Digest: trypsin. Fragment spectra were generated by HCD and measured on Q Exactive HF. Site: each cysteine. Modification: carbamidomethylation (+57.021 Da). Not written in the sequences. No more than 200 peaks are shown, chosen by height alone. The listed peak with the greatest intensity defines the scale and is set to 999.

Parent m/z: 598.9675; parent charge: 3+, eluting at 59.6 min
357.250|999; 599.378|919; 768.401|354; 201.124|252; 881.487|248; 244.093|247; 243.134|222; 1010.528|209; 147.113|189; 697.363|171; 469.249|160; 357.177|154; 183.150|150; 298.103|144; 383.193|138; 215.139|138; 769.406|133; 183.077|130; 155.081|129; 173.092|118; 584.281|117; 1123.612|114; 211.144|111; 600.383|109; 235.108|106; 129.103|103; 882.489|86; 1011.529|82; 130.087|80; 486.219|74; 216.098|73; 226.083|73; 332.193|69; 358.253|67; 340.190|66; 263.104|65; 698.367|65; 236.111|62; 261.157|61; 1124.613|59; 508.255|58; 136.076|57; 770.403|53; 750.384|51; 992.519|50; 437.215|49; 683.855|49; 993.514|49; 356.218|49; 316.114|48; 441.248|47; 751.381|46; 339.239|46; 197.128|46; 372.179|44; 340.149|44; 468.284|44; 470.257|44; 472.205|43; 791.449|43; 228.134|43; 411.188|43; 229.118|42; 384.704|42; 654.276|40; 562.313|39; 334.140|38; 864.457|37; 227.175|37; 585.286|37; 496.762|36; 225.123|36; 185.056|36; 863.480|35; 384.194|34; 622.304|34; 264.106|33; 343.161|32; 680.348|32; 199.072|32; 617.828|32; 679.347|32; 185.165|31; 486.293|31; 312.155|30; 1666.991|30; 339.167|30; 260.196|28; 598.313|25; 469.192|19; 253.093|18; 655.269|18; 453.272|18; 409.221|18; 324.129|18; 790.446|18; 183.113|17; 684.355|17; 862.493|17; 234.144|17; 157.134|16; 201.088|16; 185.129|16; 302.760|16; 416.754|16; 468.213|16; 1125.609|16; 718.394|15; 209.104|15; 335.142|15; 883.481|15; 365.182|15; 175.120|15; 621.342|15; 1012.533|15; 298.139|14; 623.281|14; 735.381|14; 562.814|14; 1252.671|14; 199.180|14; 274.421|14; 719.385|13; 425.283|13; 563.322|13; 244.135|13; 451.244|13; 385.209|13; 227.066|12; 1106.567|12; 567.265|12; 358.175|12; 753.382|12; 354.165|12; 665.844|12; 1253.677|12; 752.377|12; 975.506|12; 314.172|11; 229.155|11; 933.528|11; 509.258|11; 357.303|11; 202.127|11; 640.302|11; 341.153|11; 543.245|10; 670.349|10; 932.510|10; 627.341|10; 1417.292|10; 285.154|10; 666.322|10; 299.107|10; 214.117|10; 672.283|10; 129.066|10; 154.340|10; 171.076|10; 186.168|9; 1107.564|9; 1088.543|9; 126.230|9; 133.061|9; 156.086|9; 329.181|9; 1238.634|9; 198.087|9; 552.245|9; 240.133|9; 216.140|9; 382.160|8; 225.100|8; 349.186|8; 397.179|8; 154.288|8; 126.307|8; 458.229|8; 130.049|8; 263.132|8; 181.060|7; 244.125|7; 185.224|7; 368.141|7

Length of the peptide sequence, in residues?
A total of 16 residues.

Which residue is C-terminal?
Lysine, K.

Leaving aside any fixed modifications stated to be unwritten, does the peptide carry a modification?
No, nothing to report.

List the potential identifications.
EADINELEIALDHANK, 99%

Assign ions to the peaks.
129.103 [y1-18], 130.087 [y1-17], 147.113 [y1], 173.092 [a2], 183.077 [b2-18], 201.088 [b2], 261.157 [y2], 298.103 [b3-18], 299.107 [b3-18 isotope], 314.172 [EIA internal], 316.114 [b3], 324.129 [DHA internal], 332.193 [y3], 339.167 [INE-18 internal], 343.161 [DIN internal], 349.186 [y6^2], 354.165 [ELE-18 internal], 356.218 [LEI internal], 357.177 [INE internal], 372.179 [ELE internal], 384.704 [y7^2], 385.209 [y7^2 isotope], 411.188 [b4-18], 437.215 [ALDH internal], 441.248 [y8^2], 451.244 [y4-18], 469.249 [y4], 470.257 [y4 isotope], 472.205 [DINE internal], 486.219 [NELE internal], 496.762 [y9-18^2], 543.245 [b5], 562.313 [y10^2], 562.814 [y10^2 isotope], 584.281 [y5], 585.286 [y5 isotope], 617.828 [y11-18^2], 654.276 [b6-18], 672.283 [b6], 679.347 [y6-18], 683.855 [y12^2], 684.355 [y12^2 isotope], 697.363 [y6], 698.367 [y6 isotope], 750.384 [y7-18], 751.381 [y7-18 isotope], 768.401 [y7], 769.406 [y7 isotope], 770.403 [y7 2nd isotope], 863.480 [y8-18], 864.457 [y8-17], 881.487 [y8], 882.489 [y8 isotope], 992.519 [y9-18], 993.514 [y9-18 isotope], 1010.528 [y9], 1011.529 [y9 isotope], 1012.533 [y9 2nd isotope], 1123.612 [y10], 1124.613 [y10 isotope], 1125.609 [y10 2nd isotope]

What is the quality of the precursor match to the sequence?
Computed m/z 598.9671, giving +0.6 ppm error.

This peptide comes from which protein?
Myosin heavy chain, muscle (Mhc, P05661), residues 1618 to 1633 (other genes whose proteins hold it: 1).

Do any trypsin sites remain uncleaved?
No, none.